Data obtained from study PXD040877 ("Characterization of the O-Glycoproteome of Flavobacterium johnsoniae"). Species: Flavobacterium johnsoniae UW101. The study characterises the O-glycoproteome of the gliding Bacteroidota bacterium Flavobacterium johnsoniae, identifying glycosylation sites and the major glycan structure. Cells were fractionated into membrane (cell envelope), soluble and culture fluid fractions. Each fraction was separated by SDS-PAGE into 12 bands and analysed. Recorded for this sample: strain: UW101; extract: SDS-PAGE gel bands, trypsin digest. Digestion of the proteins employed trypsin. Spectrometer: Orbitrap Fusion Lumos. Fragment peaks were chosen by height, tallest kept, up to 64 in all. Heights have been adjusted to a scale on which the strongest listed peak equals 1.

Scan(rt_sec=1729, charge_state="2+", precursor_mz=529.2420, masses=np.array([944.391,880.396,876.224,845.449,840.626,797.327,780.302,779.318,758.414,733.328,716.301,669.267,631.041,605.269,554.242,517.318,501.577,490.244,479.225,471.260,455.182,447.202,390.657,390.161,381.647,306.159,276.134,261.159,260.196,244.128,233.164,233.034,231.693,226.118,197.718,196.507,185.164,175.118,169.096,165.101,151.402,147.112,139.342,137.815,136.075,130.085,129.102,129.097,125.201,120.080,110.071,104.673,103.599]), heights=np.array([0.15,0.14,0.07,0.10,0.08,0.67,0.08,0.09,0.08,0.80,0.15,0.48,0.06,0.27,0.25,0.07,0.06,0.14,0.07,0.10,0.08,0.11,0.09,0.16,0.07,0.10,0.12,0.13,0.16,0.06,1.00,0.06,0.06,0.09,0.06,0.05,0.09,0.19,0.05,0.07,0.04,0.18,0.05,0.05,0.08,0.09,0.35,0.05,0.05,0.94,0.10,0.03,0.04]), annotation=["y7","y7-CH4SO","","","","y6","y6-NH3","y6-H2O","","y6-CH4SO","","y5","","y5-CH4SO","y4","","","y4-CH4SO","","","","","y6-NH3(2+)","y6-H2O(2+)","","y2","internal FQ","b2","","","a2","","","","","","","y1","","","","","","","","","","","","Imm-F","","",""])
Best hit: LFQDTM(ox)MR (85%); else LFQDTMM(ox)R (10%)
Molecular formula: C44H72N12O14S2 | Calculated monoisotopic mass: 1056.4732 Da | Precursor error: -3.6 ppm | Share of listed intensity explained: 66% | Cleavages seen: 6 of 7 | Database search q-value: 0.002 | Taxon: Flavobacterium johnsoniae | Residues whose order the peaks leave open: T5-M6